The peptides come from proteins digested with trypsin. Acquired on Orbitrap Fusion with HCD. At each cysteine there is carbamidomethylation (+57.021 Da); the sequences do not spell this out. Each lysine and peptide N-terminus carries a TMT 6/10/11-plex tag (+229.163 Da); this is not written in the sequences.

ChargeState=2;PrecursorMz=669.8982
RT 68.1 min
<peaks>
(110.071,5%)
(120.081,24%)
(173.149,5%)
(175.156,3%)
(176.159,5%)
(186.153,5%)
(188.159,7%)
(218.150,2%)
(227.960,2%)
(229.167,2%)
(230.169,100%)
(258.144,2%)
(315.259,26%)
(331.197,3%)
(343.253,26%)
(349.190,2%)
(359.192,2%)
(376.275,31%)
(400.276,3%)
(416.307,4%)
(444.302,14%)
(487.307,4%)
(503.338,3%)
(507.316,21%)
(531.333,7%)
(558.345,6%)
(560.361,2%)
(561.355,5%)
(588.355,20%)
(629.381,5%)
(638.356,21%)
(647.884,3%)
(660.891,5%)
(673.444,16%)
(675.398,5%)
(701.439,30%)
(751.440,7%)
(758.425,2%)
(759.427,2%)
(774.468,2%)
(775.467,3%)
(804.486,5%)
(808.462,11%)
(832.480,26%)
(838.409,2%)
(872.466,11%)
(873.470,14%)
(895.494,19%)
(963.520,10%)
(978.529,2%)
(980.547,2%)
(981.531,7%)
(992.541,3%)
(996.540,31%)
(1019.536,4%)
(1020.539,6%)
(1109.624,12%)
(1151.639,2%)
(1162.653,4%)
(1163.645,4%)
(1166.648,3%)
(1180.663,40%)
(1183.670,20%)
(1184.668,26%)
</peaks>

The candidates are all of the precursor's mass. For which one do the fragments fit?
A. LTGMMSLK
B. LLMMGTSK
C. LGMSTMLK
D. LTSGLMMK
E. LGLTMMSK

D = LTSGLMMK.

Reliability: high, 99%
Peak labels:
230.169,whole tag
258.144,internal-SGL
315.259,a1
343.253,b1
359.192,internal-TSGL
376.275,y1
416.307,a2
444.302,b2
503.338,a3
507.316,y2
531.333,b3
560.361,a4
588.355,b4
638.356,y3
660.891,parent-H2O(2+)
673.444,a5
701.439,b5
751.440,y4
804.486,a6
808.462,y5
832.480,b6
895.494,y6
963.520,b7
978.529,y7-H2O
996.540,y7